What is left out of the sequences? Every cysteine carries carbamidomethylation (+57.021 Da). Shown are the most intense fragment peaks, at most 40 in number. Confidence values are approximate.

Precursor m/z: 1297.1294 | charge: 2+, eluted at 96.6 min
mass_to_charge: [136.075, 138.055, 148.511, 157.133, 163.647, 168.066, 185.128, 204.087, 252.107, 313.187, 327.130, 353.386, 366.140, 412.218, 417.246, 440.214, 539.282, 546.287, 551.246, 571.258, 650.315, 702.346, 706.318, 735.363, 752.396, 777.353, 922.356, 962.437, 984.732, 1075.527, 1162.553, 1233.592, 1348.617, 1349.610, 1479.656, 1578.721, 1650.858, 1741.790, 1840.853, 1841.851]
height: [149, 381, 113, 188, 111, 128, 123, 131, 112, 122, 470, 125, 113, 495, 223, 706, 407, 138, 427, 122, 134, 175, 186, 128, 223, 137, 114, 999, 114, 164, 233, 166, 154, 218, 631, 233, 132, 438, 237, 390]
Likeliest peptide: AIQPDNIVYVMDASIGQACEAQAK at M+1
Posterior probability: 90%
Chemical formula: C110H178N30O38S2; Protein's organism: Homo sapiens; Observed mass: 2592.244 Da (M+1 peak); Order not shown by the fragments: A1-I2, P4-I7, G16-Q17, A21-K24
Assigned peaks:
962.437,y9
440.214,internal PDNI
1479.656,y14
327.130,internal PDN
1741.790,y16
539.282,internal PDNIV
1841.851,y17 13C
1840.853,y17
1162.553,y11
1578.721,y15
752.396,b7
417.246,y4
1349.610,y13 13C
157.133,a2
706.318,y6
702.346,internal PDNIVY
1233.592,y12
1075.527,y10
1348.617,y13
136.075,imm. Y
546.287,y5
777.353,y7
735.363,b7-17
185.128,b2
313.187,b3

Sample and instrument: Taxon: Homo sapiens. Sample conditions: material: kidney tissue; method: LC-MS/MS, Q Exactive HF. Fragmented using HCD.